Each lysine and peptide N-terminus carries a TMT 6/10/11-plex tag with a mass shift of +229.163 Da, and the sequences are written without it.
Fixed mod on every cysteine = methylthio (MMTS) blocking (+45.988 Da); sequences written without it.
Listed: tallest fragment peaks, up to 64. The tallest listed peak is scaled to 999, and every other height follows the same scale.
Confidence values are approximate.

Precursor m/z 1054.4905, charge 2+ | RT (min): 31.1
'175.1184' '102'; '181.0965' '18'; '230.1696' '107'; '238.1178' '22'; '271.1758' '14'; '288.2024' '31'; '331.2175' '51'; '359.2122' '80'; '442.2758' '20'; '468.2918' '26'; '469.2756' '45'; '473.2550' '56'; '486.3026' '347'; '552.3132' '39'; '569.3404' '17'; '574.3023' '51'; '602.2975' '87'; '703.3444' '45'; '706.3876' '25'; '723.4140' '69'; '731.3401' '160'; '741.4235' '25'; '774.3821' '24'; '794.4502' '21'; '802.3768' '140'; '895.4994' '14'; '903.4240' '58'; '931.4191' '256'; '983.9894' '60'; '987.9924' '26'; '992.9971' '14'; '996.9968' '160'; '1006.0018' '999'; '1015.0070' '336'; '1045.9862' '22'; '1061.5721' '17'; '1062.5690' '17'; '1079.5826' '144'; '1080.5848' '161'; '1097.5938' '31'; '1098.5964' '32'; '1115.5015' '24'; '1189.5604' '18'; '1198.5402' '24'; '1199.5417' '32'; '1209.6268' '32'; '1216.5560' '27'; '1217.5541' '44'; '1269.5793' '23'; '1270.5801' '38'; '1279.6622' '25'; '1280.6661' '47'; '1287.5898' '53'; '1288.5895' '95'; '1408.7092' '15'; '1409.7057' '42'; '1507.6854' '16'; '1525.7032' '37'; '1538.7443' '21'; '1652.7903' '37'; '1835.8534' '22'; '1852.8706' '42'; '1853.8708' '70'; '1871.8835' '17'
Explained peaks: 175.1184 y_1 | 230.1696 intact tag | 271.1758 y_2-NH3 | 288.2024 y_2 | 331.2175 a_1 | 359.2122 b_1 | 468.2918 y_4-H2O | 469.2756 y_4-NH3 | 473.2550 b_2 | 486.3026 y_4 | 569.3404 y_5-H3PO4 | 574.3023 a_3 | 602.2975 b_3 | 703.3444 a_4 | 723.4140 y_7-H3PO4 | 731.3401 b_4 | 774.3821 a_5 | 794.4502 y_8-H3PO4 | 802.3768 b_5 | 895.4994 y_9-H3PO4 | 903.4240 a_6 | 931.4191 b_6 | 1079.5826 y_11-H3PO4 | 1080.5848 y_11-H3PO4 M+1 | 1115.5015 b_8 | 1198.5402 b_9-H2O | 1199.5417 b_9-H2O M+1 | 1216.5560 b_9 | 1269.5793 b_10-H2O | 1279.6622 y_13-H3PO4 | 1287.5898 b_10 | 1288.5895 y_12-H2O | 1408.7092 y_14-H3PO4
Sequence: ENEEAEPSTAPGT[Phospho]PTLR (prob. 0.99)
PTMs: phosphorylation on T13
Calculated monoisotopic mass: 2106.9673 Da
Mass error: -0.4 ppm
Matched intensity: 51%
Bond coverage: 12 of 16
Taxon: Mus musculus
Precursor neutral mass: 2106.966 Da

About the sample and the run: The origin of the sample is Mus musculus. Experimental condition: strain: C57BL/6J; material: quadriceps muscle; extract: TiO2 phosphopeptide enrichment (acetyl-lysine flow-through); sex: female; mixed groups: young, aged, aged + Corylin, pooled reference. The proteins were cleaved with trypsin. Acquisition was done on Orbitrap Fusion Lumos.